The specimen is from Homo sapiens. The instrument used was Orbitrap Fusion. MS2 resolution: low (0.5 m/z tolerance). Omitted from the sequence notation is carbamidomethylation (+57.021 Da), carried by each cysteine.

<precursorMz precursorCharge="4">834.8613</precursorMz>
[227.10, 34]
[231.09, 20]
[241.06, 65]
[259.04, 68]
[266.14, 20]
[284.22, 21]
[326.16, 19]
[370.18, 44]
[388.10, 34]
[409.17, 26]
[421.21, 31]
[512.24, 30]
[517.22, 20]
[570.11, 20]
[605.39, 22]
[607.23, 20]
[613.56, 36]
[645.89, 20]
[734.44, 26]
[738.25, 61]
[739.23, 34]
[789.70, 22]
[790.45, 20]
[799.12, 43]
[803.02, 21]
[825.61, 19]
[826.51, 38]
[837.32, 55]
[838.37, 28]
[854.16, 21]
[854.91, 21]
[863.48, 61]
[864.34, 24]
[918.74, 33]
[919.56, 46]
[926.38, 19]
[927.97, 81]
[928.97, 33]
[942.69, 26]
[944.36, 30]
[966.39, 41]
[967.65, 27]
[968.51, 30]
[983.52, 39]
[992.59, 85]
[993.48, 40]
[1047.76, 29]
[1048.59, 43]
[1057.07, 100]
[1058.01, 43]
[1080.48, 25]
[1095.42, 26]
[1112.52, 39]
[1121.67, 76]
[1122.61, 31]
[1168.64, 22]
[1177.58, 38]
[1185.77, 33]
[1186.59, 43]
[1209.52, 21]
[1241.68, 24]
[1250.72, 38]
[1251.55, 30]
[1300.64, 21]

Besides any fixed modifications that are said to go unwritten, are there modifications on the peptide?
Yes, it has a heavy SILAC label on K2, a heavy SILAC label on K19, a heavy SILAC label on K21 and a heavy SILAC label on K26.

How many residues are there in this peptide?
Residue count: 26.

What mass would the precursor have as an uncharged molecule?
Mass (neutral) 3335.416 Da, computed as (m/z − 1.00728) × 4.

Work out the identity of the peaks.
{"y16²⁺": 1057.07, "y15²⁺": 992.59, "y14²⁺": 927.97, "y17²⁺": 1121.67, "y13²⁺": 863.48, "b6": 738.25, "b7": 837.32, "b8": 966.39, "y19²⁺": 1250.72, "b6 13C": 739.23, "y18²⁺": 1185.77, "y3": 421.21, "b4": 512.24, "y7": 944.36, "b7 13C": 838.37, "y11²⁺": 734.44, "y22³⁺": 942.69, "b9": 1095.42, "y8": 1080.48, "y19-H2O²⁺": 1241.68, "y9²⁺": 605.39, "y2": 284.22, "y9": 1209.52, "y2-H2O": 266.14, "y7-H2O or b15-H2O²⁺": 926.38}

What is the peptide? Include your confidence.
{"MK(+8)DEPEVEEEEEEEEEEEK(+8)EK(+8)EEHEK(+8)": "99%"}

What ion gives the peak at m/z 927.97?
It is y14²⁺ at m/z 927.97: the last 14 residues (EEEEEEKEKEEHEK), charge 2+.

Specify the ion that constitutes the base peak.
m/z 1057.07 is y16²⁺: the last 16 residues (EEEEEEEEKEKEEHEK), charge 2+.

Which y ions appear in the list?
y2, y3, y7, y8, y9, y11, y13, y14, y15, y16, y17, y18, y19 and y22.